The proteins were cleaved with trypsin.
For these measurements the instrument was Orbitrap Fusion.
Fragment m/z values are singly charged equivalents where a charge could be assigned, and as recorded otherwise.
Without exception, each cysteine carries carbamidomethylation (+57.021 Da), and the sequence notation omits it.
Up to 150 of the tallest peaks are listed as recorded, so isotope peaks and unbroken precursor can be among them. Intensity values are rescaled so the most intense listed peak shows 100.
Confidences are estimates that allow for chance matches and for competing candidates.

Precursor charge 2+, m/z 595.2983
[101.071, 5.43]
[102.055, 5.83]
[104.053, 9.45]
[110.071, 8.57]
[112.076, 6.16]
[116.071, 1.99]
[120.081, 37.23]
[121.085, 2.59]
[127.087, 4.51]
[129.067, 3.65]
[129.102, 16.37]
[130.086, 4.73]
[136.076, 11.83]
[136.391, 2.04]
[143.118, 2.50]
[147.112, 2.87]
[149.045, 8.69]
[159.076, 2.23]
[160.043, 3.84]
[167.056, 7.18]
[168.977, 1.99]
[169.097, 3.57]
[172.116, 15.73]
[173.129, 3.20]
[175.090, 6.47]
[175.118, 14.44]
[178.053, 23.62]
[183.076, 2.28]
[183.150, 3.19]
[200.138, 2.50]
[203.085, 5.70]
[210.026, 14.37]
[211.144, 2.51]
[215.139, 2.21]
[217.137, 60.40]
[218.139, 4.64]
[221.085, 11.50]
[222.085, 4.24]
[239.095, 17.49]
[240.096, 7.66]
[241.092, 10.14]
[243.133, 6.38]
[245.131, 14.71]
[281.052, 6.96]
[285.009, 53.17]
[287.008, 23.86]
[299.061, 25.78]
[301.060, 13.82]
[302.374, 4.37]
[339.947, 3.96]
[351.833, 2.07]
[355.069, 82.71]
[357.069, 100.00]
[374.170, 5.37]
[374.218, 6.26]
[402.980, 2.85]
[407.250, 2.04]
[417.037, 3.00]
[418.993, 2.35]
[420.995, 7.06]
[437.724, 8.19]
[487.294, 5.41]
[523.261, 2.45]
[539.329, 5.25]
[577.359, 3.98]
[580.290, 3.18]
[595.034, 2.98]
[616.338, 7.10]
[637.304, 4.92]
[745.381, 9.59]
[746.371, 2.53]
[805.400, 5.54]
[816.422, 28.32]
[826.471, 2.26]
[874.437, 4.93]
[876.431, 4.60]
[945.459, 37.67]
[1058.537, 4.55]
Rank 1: MLEAEELAQR
Est. probability: 0.99
Not ruled out: none
Formula: C49H84N14O18S
Precursor mass error: +1.0 ppm
Explained intensity: 25%
Order taken from the database: A8-Q9
Interpreted peaks:
101.07	imm(Q)
102.06	imm(E)
104.05	imm(M)
175.12	y_1
217.14	a_2
218.14	a_2 13C
245.13	b_2
374.17	b_3
374.22	y_3
487.29	y_4
616.34	y_5
745.38	y_6
816.42	y_7
945.46	y_8
1058.54	y_9